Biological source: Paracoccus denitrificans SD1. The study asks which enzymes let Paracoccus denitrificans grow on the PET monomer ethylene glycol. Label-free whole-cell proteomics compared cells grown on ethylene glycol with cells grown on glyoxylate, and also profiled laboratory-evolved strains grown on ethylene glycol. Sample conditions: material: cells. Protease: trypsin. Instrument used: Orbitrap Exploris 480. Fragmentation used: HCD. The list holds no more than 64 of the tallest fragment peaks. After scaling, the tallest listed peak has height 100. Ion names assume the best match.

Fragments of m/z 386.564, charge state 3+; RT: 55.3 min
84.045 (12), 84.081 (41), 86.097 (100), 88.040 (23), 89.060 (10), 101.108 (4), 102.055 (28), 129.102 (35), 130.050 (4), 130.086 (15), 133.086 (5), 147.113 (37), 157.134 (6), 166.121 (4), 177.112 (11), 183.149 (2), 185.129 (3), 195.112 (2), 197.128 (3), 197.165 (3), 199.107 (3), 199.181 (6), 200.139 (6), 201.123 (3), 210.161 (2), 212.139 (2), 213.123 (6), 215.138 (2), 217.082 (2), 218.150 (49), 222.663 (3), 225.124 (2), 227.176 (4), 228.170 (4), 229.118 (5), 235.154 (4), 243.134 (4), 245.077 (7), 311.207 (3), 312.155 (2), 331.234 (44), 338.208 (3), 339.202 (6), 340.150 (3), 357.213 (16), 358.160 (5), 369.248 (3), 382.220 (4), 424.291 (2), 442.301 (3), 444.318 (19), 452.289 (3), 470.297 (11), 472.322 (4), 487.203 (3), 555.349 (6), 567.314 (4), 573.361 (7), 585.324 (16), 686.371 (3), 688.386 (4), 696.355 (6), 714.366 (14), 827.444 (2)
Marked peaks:
147.113  y1
218.150  y2
331.234  y3
166.121  y3++
444.318  y4
222.663  y4++
573.361  y5
688.386  y6
228.170  b2
357.213  b3
470.297  b4
585.324  b5
714.366  b6
827.444  b7
129.102  y1-H2O
130.086  y1-NH3
200.139  y2-H2O
201.123  y2-NH3
555.349  y5-H2O
210.161  b2-H2O
339.202  b3-H2O
452.289  b4-H2O
567.314  b5-H2O
696.355  b6-H2O
101.108  a1
442.301  a4
686.371  a6
157.134  int LA-CO
185.129  int LA
199.181  int LL-CO
215.138  int EL-CO
217.082  int DE-CO
225.124  int EL-H2O
227.176  int LL
229.118  int VE
243.134  int EL
245.077  int DE
340.150  int ELD-H2O
358.160  int ELD
487.203  int ELDE
84.045  E-H2O immonium
84.081  K-NH3 immonium
86.097  L/I immonium
88.040  D immonium
102.055  E immonium
First choice: KVELDELLAK
Confidence: 99%
Modified residues: none | Chemical formula: C52H92N12O17 | Bonds covered: 8 of 9 | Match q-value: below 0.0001 | Protein match: D-3-phosphoglycerate dehydrogenase (Pden_0814, A1B082) | Location: 187-196